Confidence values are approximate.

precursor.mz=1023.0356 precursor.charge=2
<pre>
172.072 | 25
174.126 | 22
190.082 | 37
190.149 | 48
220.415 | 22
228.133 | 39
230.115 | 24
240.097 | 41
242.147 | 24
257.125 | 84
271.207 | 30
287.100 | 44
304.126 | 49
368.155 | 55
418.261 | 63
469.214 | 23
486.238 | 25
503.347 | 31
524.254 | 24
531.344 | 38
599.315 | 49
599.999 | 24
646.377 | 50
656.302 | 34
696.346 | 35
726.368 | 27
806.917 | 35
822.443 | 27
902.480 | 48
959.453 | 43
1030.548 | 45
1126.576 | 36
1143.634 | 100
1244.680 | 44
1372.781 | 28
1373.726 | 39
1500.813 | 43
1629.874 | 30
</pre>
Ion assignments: 190.082 -> y2+ | 304.126 -> y3+ | 190.149 -> b2+ | 418.261 -> b4+ | 531.344 -> b5+ | 646.377 -> b6+ | 902.480 -> b8+ | 1030.548 -> b9+ | 1143.634 -> b10+ | 1244.680 -> b11+ | 1500.813 -> b13+ | 172.072 -> y2-H2O+ | 287.100 -> y3-NH3+ | 656.302 -> y6-NH3+ | 271.207 -> b3-H2O+ | 503.347 -> a5+ | 228.133 -> int(LN) | 230.115 -> int(TQ) | 257.125 -> int(QQ)
Possible peptides:
1) GK[Label:2H(4)]VEIDQQQLTQQQLNGN [very strong]
PTMs: a SILAC label on K2 | Precursor mass error: +3.9 ppm | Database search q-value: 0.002 | From protein: PHD finger protein 6 (PHF6, Q8IWS0) | Species: Homo sapiens | Observed mass: 2044.057 Da

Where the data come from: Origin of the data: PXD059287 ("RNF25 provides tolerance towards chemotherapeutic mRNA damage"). organism=Homo sapiens. Recorded for this sample: strain: HAP1; material: cells; dose: 5 µM; time: 4 hours; extract: diGly (ubiquitin remnant) peptide enrichment. The proteins had been digested by trypsin. Instrument: Q Exactive Plus; fragmentation: HCD.